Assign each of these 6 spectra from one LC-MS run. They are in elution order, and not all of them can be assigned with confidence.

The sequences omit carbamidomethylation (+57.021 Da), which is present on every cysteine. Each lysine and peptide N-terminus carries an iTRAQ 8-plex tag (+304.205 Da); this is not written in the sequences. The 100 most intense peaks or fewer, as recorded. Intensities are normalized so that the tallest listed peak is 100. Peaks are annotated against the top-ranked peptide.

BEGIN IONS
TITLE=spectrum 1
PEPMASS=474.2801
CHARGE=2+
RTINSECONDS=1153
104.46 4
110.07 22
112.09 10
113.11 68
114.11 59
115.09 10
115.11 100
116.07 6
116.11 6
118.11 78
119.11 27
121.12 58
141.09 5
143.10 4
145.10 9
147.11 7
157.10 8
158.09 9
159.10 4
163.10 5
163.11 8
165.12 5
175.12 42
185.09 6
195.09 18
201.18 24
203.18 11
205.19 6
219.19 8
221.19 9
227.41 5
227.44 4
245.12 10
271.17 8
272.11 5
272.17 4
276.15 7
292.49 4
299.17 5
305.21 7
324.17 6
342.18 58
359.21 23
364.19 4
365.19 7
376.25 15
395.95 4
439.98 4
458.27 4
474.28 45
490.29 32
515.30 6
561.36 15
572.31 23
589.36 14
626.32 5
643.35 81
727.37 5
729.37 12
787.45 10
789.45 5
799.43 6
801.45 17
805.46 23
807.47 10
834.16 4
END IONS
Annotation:
- 175.12: y(1)
- 359.21: y(3)
- 458.27: y(4)
- 515.30: y(5)
- 572.31: y(6)
- 376.25: b(1)
- 490.29: b(3)
- 589.36: b(4)
- 158.09: y(1)-NH3
- 245.12: y(2)-NH3
- 342.18: y(3)-NH3
- 561.36: a(4)
- 474.28: prec^2
- 112.09: immonium R-NH3
- 305.21: cleaved tag
- 113.11: reporter
- 114.11: reporter
- 115.11: reporter
- 116.11: reporter
- 118.11: reporter
- 119.11: reporter
- 121.12: reporter
Top candidate: AGGVPSR
Posterior probability: 70%
Competing matches: -

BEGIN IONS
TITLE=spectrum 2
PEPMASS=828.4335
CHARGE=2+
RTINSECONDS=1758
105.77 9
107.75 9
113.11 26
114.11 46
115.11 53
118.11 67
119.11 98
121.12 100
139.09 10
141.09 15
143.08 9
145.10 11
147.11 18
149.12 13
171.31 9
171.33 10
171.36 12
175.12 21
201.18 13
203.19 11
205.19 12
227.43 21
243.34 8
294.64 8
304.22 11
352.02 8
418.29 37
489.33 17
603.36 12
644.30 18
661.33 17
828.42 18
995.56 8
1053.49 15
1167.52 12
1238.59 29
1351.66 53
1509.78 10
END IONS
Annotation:
- 175.12: y(1)
- 661.33: y(6)
- 1053.49: y(9)
- 1167.52: y(10)
- 1238.59: y(11)
- 418.29: b(1)
- 489.33: b(2)
- 995.56: b(6)
- 644.30: y(6)-NH3
- 113.11: reporter
- 114.11: reporter
- 115.11: reporter
- 118.11: reporter
- 119.11: reporter
- 121.12: reporter
Top candidate: LANYQTPSSSQR
Posterior probability: 75%
Competing matches: -

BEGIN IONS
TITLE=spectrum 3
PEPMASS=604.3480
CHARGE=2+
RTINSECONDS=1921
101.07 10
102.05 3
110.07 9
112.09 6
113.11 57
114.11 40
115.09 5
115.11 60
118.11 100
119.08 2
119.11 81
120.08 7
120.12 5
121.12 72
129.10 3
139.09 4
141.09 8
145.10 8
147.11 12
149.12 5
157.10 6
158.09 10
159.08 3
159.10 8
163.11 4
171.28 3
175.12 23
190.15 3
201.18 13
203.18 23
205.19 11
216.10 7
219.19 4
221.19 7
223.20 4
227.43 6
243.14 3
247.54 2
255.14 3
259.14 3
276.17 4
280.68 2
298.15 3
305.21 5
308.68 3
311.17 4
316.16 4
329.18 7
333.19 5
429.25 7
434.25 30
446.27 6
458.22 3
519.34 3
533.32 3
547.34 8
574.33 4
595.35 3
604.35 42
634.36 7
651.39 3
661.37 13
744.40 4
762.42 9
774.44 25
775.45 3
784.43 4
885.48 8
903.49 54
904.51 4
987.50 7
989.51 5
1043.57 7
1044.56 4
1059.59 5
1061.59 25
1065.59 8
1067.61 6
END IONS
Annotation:
- 175.12: y(1)
- 276.17: y(2)
- 333.19: y(3)
- 446.27: y(4)
- 574.33: y(5)
- 661.37: y(6)
- 774.44: y(7)
- 434.25: b(1)
- 547.34: b(2)
- 634.36: b(3)
- 762.42: b(4)
- 158.09: y(1)-NH3
- 259.14: y(2)-NH3
- 316.16: y(3)-NH3
- 429.25: y(4)-NH3
- 519.34: a(2)
- 595.35: prec-H2O^2
- 604.35: prec^2
- 311.17: LSQ-H2O internal
- 329.18: LSQ internal
- 101.07: immonium Q
- 102.05: immonium E
- 112.09: immonium R-NH3
- 113.11: reporter
- 114.11: reporter
- 115.11: reporter
- 118.11: reporter
- 119.11: reporter
- 120.12: reporter
- 121.12: reporter
- 775.45: y(7) iso1
Top candidate: ELSQLGTR
Posterior probability: 98%
Competing matches: -

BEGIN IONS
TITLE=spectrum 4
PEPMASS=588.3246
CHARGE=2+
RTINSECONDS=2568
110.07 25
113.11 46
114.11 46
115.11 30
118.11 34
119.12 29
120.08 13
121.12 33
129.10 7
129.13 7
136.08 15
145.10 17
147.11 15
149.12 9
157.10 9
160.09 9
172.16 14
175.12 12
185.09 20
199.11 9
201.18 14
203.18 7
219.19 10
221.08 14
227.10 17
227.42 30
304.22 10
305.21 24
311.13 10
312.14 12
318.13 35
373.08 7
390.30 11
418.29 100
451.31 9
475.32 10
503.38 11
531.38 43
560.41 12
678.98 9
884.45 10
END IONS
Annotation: nothing assigned
Top candidate: not identified

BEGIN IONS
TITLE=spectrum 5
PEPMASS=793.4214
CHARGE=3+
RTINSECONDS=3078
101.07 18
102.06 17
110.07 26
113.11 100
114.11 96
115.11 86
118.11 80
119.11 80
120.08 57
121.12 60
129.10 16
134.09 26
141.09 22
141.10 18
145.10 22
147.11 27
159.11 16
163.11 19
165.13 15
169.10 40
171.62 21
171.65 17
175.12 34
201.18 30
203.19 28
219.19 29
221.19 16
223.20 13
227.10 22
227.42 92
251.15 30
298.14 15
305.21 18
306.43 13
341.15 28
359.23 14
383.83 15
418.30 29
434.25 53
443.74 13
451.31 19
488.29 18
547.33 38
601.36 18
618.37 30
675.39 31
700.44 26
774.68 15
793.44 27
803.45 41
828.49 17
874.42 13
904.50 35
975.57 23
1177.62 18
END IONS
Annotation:
- 175.12: y(1)
- 359.23: y(3)
- 488.29: y(4)
- 601.36: y(5)
- 700.44: y(6)
- 828.49: y(7)
- 975.57: y(8)
- 1177.62: y(10)
- 434.25: b(1)
- 547.33: b(2)
- 618.37: b(3)
- 675.39: b(4)
- 803.45: b(5)
- 904.50: b(6)
- 101.07: immonium Q
- 102.06: immonium E
- 113.11: reporter
- 114.11: reporter
- 115.11: reporter
- 118.11: reporter
- 119.11: reporter
- 121.12: reporter
Top candidate: ELAGQTPAESDFQVLEIAR
Posterior probability: 99%
Competing matches: -

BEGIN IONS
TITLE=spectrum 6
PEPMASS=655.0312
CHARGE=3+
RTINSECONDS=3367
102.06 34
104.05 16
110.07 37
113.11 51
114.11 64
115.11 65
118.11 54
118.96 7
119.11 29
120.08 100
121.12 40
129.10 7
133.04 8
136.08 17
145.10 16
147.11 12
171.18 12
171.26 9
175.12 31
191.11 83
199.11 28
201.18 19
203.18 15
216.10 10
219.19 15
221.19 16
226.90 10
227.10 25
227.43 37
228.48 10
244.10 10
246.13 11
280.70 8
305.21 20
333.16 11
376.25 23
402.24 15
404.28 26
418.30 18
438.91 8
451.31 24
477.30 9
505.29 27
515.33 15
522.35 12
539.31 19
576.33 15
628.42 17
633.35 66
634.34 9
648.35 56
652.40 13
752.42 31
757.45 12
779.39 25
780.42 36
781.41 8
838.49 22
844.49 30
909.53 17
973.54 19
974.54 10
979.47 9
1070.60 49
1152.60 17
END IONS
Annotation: nothing assigned
Top candidate: no peptide assigned
Seems to contain ions of: VEDMAELTCLNEASVLHNLR (4+), giving y(1) 175.12, y(3) 402.24, y(4) 539.31, b(3) 648.35, b(4) 779.39, y(7) 838.49, y(8) 909.53, b(6) 979.47

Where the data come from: The sample is from Capra hircus. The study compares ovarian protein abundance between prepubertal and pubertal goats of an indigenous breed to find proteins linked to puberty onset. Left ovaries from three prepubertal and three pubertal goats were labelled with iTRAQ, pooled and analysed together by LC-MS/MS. Digestion was done with trypsin. Tandem mass spectra were obtained on Q Exactive HF.